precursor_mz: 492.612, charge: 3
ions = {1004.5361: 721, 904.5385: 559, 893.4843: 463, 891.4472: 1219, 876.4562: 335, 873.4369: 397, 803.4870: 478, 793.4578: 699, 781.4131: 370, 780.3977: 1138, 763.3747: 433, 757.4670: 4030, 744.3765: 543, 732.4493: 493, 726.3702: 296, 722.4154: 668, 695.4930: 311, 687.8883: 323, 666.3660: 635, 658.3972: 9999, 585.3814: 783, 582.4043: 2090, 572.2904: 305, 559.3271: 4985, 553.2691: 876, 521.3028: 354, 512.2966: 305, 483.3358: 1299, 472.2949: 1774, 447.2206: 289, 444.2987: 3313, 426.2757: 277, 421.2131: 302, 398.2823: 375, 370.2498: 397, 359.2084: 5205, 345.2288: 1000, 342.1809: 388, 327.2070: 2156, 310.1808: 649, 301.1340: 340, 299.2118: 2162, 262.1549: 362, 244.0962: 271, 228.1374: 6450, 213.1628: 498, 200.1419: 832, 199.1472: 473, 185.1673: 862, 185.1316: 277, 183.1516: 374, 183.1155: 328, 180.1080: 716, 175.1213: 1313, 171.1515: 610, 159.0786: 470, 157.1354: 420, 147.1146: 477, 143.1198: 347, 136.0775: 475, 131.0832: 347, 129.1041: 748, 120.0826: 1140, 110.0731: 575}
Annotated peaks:
y1 +R 175.1213
y2 +S 262.1549
y3 +P 359.2084
y3²⁺ 180.1080
y4 +L 472.2949
y5 +L 585.3814
y6 +F 732.4493
y7 +A 803.4870
y8 +T 904.5385
y9²⁺ +H 521.3028
y12²⁺ +GLY 687.8883
b2 +TG 159.0786
b5 +LYH 572.2904
b7 +TA 744.3765
b8 +F 891.4472
b9 +L 1004.5361
y3-NH3 342.1809
y4-NH3²⁺ 228.1374
y9-H2O²⁺ 512.2966
b7-H2O 726.3702
b8-H2O 873.4369
a2 131.0832
imm H 110.0731
imm F 120.0826
imm Y 136.0775
Top candidate: TGLYHTAFLLPSR
Certainty: 0.99
Mods: none
Formula: C69H106N18O18
Theoretical neutral mass: 1474.7932 Da
Backbone bonds with an ion: 11 of 12
Taxon: Carnobacterium maltaromaticum
Observed mass: 1474.814 Da
Order not shown by the fragments: L3-Y4
Probable co-eluting peptide: GGLVVDVGIR, 2+, precursor 492.80. Ions: b4 327.2070, y3 345.2288, b5 426.2757, y4 444.2987, y5 559.3271, y6 658.3972, y7 757.4670

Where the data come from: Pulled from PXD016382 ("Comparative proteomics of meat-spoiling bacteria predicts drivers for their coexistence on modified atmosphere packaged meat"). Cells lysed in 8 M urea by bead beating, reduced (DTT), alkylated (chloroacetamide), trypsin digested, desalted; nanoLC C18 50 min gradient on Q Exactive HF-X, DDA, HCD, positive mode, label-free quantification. Conditions of this sample: material: bacterial cells; medium: meat simulation medium; time: exponential growth phase. The peptides result from digestion with trypsin. Fragmentation was carried out by HCD, with Q Exactive HF-X as the instrument.